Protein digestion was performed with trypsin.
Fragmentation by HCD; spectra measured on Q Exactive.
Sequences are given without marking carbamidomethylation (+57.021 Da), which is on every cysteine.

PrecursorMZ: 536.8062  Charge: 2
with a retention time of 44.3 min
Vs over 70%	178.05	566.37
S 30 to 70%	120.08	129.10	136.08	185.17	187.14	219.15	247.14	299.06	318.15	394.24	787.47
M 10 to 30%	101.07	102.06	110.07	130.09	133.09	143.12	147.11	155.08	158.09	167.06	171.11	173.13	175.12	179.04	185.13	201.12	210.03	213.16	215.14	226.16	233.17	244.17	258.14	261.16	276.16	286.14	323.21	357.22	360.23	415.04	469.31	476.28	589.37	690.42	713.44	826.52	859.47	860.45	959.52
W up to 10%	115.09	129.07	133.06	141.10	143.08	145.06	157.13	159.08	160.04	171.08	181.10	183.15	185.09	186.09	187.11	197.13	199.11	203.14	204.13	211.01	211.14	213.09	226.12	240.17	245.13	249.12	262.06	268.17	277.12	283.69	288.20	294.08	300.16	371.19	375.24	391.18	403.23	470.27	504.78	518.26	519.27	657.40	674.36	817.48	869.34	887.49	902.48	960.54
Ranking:
1. IGDPTLTISR: firm, 99%
PTMs: none
Elemental formula: C46H81N13O16
Monoisotopic mass: 1071.5924 Da
Precursor error: +5.1 ppm
Explained intensity: 18%
Measured neutral mass: 1071.598 Da
Peptide ends: one end was not made by the enzyme
Order not fixed by the main ion series: I8-S9
Assigned peaks:
- 143.12: a2
- 158.09: y1-NH3
- 171.11: b2
- 175.12: y1
- 258.14: a3
- 286.14: b3
- 375.24: y3
- 394.24: y7(2+)
- 476.28: y4
- 589.37: y5
- 690.42: y6
- 787.47: y7
- 959.52: y9